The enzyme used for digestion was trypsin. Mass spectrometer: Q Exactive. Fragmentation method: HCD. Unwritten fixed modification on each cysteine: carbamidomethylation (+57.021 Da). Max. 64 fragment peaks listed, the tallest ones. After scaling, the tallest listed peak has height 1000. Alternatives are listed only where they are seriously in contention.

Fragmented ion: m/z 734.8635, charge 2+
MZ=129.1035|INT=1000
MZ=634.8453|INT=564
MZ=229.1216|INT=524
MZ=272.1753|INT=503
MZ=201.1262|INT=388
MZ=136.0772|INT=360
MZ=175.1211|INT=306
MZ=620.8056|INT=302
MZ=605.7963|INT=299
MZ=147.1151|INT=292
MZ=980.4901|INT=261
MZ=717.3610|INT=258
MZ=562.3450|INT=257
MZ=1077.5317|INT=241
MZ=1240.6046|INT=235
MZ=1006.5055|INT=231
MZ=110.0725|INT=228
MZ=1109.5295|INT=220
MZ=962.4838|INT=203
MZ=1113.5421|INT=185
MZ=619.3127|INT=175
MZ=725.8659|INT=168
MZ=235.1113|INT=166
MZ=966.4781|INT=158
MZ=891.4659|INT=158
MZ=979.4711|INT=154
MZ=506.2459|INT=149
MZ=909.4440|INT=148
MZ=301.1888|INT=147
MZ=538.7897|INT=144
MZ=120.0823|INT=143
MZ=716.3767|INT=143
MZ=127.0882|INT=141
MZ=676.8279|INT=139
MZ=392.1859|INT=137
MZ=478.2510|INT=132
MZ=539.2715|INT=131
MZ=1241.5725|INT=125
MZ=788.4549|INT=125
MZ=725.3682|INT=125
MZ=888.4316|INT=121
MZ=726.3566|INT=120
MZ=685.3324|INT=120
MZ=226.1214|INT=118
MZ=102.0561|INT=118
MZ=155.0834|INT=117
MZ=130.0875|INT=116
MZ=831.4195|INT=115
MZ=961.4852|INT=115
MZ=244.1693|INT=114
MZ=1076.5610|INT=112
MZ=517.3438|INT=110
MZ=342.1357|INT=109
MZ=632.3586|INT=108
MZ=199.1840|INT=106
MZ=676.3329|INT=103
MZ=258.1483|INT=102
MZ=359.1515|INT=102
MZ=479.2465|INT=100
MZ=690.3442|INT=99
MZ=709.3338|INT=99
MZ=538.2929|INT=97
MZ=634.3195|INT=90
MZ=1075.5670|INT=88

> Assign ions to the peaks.
102.0561 (E immonium); 129.1035 (y1-H2O); 130.0875 (y1-NH3); 136.0772 (Y immonium); 147.1151 (y1); 201.1262 (a2); 229.1216 (b2); 258.1483 (y2-H2O); 392.1859 (b3); 517.3438 (y4); 539.2715 (y9++); 620.8056 (y10++); 632.3586 (y5); 676.3329 (y11-H2O++); 676.8279 (y11-NH3++); 685.3324 (y11++); 725.8659 (parent-H2O++); 726.3566 (parent-NH3++); 891.4659 (y7); 1006.5055 (y8); 1077.5317 (y9); 1240.6046 (y10)

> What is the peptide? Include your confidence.
VEYADCVDKLEK, 99%